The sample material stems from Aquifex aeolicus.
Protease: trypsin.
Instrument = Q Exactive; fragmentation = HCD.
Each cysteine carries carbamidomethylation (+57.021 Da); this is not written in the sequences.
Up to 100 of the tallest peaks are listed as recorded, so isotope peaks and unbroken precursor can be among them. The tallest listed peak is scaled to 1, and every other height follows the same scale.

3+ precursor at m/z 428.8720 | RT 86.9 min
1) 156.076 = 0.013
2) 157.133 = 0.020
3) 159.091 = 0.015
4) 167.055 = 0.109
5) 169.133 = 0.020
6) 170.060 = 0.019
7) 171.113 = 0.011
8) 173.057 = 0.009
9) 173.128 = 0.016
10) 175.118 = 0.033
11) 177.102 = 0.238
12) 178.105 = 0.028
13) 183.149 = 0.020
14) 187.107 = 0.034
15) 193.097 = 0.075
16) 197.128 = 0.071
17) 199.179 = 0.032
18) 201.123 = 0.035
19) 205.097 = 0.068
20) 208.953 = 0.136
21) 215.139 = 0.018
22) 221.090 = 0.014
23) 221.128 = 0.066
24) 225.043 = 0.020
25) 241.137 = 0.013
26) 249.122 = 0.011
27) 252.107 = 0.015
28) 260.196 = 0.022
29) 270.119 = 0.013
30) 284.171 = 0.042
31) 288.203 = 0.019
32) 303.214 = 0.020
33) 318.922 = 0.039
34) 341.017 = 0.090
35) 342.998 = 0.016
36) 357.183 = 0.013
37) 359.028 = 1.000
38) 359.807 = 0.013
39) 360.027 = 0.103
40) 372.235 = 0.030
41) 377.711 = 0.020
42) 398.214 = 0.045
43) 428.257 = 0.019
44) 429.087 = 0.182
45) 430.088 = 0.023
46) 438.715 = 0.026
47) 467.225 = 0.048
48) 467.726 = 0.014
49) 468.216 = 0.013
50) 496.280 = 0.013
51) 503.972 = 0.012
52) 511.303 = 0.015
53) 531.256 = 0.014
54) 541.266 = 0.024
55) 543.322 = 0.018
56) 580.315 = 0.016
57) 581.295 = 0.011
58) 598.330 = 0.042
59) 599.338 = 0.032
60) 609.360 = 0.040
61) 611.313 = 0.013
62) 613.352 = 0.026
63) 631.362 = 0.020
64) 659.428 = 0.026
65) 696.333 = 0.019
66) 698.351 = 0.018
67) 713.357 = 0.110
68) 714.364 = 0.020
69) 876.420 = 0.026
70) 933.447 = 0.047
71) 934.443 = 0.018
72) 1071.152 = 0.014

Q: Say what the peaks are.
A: {"177.102": "a2", "178.105": "a2 13C", "205.097": "b2", "284.171": "y2", "357.183": "y6 2+", "398.214": "y3", "438.715": "y7 2+", "467.225": "y8 2+", "467.726": "y8 2+ 13C", "511.303": "y4", "580.315": "y5-H2O", "598.330": "y5", "599.338": "y5 13C", "696.333": "y6-NH3", "713.357": "y6", "714.364": "y6 13C", "876.420": "y7", "933.447": "y8", "934.443": "y8 13C"}

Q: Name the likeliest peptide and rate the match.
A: GFFGYDSINHK
Posterior probability: 99%

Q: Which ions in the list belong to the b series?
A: b2.

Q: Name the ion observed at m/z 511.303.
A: The peak at m/z 511.303 belongs to y4, i.e. the last 4 residues (INHK), charge 1+.

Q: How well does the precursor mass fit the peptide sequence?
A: From the calculated m/z, 428.8718, an error of +0.5 ppm follows.

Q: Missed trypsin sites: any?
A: No.